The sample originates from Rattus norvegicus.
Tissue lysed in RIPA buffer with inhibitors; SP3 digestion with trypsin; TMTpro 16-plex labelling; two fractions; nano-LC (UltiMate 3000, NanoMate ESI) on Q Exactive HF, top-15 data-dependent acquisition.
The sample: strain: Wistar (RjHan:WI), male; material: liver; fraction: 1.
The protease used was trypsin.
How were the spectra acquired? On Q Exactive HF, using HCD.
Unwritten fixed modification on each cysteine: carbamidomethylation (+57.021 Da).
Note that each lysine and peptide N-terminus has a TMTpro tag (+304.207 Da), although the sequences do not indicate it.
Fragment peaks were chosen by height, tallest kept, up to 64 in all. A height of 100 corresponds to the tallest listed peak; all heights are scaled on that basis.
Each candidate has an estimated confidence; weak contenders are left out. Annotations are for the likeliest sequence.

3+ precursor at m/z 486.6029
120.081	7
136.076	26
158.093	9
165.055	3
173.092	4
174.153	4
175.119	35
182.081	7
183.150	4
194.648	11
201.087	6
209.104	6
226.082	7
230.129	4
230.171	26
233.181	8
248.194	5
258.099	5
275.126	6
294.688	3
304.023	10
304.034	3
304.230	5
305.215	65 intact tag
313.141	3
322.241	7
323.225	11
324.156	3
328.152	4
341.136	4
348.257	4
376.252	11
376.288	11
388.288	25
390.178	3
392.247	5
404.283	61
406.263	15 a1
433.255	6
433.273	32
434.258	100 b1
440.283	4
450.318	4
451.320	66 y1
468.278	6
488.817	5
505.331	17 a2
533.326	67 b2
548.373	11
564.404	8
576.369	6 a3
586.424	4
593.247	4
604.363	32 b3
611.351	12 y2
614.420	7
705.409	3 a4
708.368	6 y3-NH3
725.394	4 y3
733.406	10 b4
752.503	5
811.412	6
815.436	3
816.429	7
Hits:
  EVAENCK (confidence 99%)
Modifications: only the fixed ones; Formula: C49[13C]14H106N12[15N]4O20S; Theoretical neutral mass: 1456.7841 Da; Precursor mass error: +1.9 ppm; Bond coverage: 6 of 6; Protein's organism: Rattus norvegicus; Order not fixed by the main ion series: none